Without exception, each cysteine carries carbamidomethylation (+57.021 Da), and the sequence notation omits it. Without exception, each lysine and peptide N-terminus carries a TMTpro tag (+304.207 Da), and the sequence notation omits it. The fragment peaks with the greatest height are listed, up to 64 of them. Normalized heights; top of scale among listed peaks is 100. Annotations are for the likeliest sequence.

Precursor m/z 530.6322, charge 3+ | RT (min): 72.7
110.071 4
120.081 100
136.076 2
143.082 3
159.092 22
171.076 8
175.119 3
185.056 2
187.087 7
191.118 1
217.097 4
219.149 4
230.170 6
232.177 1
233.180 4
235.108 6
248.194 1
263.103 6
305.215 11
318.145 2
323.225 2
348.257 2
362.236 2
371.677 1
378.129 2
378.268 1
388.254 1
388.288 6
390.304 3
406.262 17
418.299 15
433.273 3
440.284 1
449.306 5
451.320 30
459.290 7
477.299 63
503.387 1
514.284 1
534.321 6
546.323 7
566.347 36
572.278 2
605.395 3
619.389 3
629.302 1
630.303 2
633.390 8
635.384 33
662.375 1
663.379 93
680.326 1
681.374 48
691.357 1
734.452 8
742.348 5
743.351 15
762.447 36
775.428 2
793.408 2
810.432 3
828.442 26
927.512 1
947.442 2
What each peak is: y1 +K 451.320, y2 +D 566.347, y3 +D 681.374, y4 +F 828.442, y5 +V 927.512, b1 +T 406.262, b2 +A 477.299, b3 +W 663.379, b4 +V 762.447, y4-H2O 810.432, b2-H2O 459.290, a1 378.268, a2 449.306, a3 635.384, a4 734.452, int(FD-CO) 235.108, int(FD) 263.103, int(FDD) 378.129, F immonium 120.081, W immonium 159.092, whole tag 305.215
First choice: TAWVFDDK
Match probability: 0.99
Alternative assignments: none
Modified residues: only the fixed ones; Elemental formula: C62[13C]14H114N12[15N]4O20; Calculated monoisotopic mass: 1588.8746 Da; Precursor error: +0.1 ppm; From protein: Eukaryotic translation initiation factor 2 subunit 1 (Eif2s1, P68101); Residues: 134-141; Organism: Rattus norvegicus; Neutral mass: 1588.875 Da

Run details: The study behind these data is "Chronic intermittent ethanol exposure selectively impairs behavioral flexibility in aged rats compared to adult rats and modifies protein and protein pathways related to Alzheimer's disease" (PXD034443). Material from Rattus norvegicus was analysed. Sample conditions: material: hippocampus; time: aged (70 weeks old at start); tmt mix: ethanol gavage and water gavage rats; fraction: 7. Digestion enzyme: trypsin. The data come from Q Exactive HF.